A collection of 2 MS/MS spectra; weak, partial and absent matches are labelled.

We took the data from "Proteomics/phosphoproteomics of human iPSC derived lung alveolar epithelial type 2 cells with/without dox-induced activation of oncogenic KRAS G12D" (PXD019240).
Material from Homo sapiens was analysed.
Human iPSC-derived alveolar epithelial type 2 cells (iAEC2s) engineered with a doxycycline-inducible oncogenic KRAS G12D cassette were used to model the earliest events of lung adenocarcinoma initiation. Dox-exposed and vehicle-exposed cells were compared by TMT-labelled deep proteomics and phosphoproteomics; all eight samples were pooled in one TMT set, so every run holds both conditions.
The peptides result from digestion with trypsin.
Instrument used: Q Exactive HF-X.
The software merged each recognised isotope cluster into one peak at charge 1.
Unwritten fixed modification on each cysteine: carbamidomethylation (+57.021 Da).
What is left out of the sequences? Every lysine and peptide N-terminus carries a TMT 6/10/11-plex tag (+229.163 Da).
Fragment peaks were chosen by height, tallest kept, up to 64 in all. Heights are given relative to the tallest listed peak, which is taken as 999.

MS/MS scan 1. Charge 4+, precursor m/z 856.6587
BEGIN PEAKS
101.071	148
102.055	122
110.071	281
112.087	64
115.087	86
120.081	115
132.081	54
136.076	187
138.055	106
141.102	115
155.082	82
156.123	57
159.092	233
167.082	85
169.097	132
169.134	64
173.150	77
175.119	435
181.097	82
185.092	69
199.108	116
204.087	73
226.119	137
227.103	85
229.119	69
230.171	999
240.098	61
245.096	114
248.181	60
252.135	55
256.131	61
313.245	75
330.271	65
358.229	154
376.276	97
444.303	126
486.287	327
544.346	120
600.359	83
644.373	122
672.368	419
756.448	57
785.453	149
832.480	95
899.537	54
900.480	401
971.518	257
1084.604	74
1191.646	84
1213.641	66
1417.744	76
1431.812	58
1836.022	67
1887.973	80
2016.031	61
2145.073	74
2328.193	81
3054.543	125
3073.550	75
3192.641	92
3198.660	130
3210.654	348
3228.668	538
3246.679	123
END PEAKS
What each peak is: 175.119 = y1; 444.303 = y3; 358.229 = b1; 486.287 = b2; 672.368 = b3; 785.453 = b4; 900.480 = b5; 971.518 = b6; 1084.604 = b7; 1213.641 = b8; 1836.022 = b11; 600.359 = y5-98; 644.373 = a3; 101.071 = immonium Q; 102.055 = immonium E; 110.071 = immonium H; 112.087 = immonium R-17; 136.076 = immonium Y; 159.092 = immonium W; 230.171 = whole tag
Plausible peptides:
1) QQWIDAIEQHKTESGYGS(ph)ESS(ph)LRR (0.25)
2) QQWIDAIEQHKTESGY(ph)GSESS(ph)LRR (0.20)
3) QQWIDAIEQHKTES(ph)GYGSESS(ph)LRR (0.10)
4) QQWIDAIEQHKTESGYGS(ph)ES(ph)SLRR (0.10)
These differ only in where the modification sits.

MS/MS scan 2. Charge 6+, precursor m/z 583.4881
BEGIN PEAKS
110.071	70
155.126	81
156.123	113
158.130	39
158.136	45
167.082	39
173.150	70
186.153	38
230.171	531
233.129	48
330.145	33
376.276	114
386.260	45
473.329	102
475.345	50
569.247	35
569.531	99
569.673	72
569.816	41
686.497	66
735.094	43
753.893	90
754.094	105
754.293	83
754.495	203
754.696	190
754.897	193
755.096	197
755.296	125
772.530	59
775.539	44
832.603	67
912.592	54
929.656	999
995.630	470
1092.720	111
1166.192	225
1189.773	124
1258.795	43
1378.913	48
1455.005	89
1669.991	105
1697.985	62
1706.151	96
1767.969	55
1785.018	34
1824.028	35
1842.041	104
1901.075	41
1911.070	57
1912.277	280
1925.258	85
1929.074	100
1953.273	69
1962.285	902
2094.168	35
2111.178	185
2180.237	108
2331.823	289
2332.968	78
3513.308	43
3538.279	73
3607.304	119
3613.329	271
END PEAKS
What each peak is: 376.276 = y1; 475.345 = y2; 832.603 = y3; 929.656 = y4; 1092.720 = y5; 1189.773 = y6; 686.497 = b2; 912.592 = b4; 1258.795 = y7-98; 995.630 = b5-98; 1697.985 = b11-98; 1785.018 = b12-98; 1842.041 = b13-98; 1929.074 = b14-98; 110.071 = immonium H; 230.171 = whole tag
Plausible peptides:
1) VKPET(ph)PPRQSHSGSIS(ph)PYPKVK (0.65)
2) VKPETPPRQS(ph)HSGSIS(ph)PYPKVK (0.15)
3) VKPETPPRQSHS(ph)GSIS(ph)PYPKVK (0.10)
4) VKPETPPRQSHSGS(ph)IS(ph)PYPKVK (0.05)
These differ only in where the modification sits.